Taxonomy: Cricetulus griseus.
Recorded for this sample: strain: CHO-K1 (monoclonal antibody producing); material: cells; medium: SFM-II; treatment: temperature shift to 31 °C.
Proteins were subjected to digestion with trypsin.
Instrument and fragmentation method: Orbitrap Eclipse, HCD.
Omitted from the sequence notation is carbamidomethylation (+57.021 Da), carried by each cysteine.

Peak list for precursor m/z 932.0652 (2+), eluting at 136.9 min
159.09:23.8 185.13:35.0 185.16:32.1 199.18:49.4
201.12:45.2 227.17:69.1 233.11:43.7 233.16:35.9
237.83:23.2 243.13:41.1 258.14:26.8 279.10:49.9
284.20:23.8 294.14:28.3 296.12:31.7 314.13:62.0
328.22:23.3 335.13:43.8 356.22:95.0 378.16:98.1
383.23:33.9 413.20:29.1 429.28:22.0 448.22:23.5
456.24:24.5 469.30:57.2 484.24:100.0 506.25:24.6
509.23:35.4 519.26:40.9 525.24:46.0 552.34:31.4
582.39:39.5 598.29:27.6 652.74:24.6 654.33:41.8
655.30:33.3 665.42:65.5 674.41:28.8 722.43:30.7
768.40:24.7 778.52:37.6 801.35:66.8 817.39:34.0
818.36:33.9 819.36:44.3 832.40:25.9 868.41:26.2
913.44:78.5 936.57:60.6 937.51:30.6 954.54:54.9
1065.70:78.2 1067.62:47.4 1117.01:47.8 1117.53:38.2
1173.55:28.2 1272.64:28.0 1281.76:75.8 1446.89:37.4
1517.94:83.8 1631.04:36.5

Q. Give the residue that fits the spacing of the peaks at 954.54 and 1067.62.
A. Observed difference: 113.08. Matching residue: leucine or isoleucine (L/I). Residue mass: 113.08.

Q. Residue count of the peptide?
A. 17 residues long.

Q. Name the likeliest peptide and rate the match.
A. ILELLTLIRPNAVALVD, confident

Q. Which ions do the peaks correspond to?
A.
199.18  a2+
227.17  b2+
233.11  y2+
284.20  internal-VAL
328.22  a3+
356.22  b3+
469.30  b4+
582.39  b5+
665.42  b6-H2O+
674.41  b12++
778.52  b7-H2O+
937.51  y9-NH3+
954.54  y9+
1065.70  b9+
1067.62  y10+
1281.76  y12+
1446.89  b13+
1517.94  b14+
1631.04  b15+